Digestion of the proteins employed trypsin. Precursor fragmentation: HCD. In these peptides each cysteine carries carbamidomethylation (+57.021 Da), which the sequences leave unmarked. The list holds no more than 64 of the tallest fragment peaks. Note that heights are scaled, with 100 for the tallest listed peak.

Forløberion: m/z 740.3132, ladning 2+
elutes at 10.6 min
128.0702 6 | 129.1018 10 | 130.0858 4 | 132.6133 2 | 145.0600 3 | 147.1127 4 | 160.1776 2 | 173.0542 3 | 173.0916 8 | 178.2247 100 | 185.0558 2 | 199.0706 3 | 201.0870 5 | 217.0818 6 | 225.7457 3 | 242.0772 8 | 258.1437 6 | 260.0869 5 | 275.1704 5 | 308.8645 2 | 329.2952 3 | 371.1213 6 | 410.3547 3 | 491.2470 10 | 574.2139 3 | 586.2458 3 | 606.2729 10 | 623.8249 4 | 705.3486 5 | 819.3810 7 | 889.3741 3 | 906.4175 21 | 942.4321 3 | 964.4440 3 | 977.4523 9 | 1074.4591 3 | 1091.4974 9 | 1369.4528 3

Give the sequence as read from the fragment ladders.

The 2+ precursor ion, m/z 740.3132, has neutral mass 1478.612 Da.

y ions read from the C-terminal end; the starting point is water plus a proton (19.018):
y1 147.1127: +128.0949 = K
y2 275.1704: +128.0577 = Q
y4 491.2470: +216.0766 = perhaps D + T, or E + S (order unknown)
y5 606.2729: +115.0259 = D
y6 705.3486: +99.0757 = V
y7 819.3810: +114.0324 = N
y8 906.4175: +87.0365 = S
y9 977.4523: +71.0348 = A
y10 1091.4974: +114.0451 = N
From: last y ion; to: whole peptide (MH+); difference: 388.12 = a gap, not read here

b series from the N-terminal end, starting value H+ (1.007):
b2 173.0542: +172.0469 = perhaps D + G (order unknown)
b3 260.0869: +87.0327 = S
b(n) 574.2139: +314.1270 = perhaps Q + W (order unknown)

Given the precursor mass, the b ion at 260.0869 and the y ion at 1091.4974 break bonds that are 129.04 apart: E

What the steps support is {172.0469}SENASNVD{216.0766}QK; they leave the rest open.

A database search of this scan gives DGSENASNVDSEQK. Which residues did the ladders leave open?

Gap 172.0469 -> DG (172.048)
Gap 216.0766 -> SE (216.075)
Total: 1478.612 Da calculated, 1478.612 Da from the precursor.

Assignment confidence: high, 99%
Fragment matches: y1-H2O at 129.1018 | y1-NH3 at 130.0858 | a2 at 145.0600 | y1 at 147.1127 | b2 at 173.0542 | int(SE-H2O) at 199.0706 | int(SE) at 217.0818 | b3-H2O at 242.0772 | y2-NH3 at 258.1437 | b3 at 260.0869 | y2 at 275.1704 | b4-H2O at 371.1213 | y4 at 491.2470 | b6 at 574.2139 | y5 at 606.2729 | y6 at 705.3486 | y7 at 819.3810 | y8 at 906.4175 | y9 at 977.4523 | y10-NH3 at 1074.4591 | y10 at 1091.4974